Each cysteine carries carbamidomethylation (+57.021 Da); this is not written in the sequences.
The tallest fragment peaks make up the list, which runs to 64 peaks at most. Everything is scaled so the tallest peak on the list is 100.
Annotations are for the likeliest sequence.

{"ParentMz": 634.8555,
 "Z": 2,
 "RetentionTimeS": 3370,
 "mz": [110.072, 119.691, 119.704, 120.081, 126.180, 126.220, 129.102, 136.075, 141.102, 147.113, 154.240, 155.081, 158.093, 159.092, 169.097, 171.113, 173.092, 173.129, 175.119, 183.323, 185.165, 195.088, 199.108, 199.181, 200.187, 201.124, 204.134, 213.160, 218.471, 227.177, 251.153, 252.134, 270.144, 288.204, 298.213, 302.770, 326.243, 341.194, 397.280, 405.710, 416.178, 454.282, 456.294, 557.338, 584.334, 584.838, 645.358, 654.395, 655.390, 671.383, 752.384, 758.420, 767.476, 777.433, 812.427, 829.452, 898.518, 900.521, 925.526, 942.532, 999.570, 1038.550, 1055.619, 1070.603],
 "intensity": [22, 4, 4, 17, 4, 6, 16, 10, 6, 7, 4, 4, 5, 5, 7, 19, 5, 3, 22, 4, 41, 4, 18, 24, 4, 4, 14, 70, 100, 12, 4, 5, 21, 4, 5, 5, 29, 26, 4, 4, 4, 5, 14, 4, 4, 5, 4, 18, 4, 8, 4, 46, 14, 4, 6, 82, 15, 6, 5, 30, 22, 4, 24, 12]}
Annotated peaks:
147.113,y1
204.134,y2
341.194,y3
454.282,y4
654.395,y6
767.476,y7
898.518,y8
999.570,y9
1070.603,y10
584.334,y11^2+
199.108,b2
270.144,b3
129.102,y1-H2O
252.134,b3-H2O
171.113,a2
110.072,imm. H
584.838,y11^2+ M+1
Rank 1: TPATMLSLLHGK, firm
Calculated monoisotopic mass: 1267.6958 Da
Explained intensity: 27%
Backbone bonds with an ion: 10 of 11
Precursor neutral mass: 1267.696 Da
Residues the ladder does not order: S7-L8
Another precursor seems to contribute: LVLIASNTPALR (2+, m/z 634.39): y1 175.119, b2 213.160, y2 288.204, b3 326.243, y4 456.294, y5 557.338, y6 671.383, y7 758.420, y8 829.452, y9 942.532, y10 1055.619

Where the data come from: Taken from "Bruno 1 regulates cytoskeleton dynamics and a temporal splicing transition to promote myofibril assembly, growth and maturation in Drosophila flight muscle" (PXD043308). Material from Drosophila melanogaster was analysed. Conditions of this sample: material: flight muscle. Digestion enzyme: trypsin. Spectra were acquired by HCD fragmentation; the instrument was Q Exactive HF.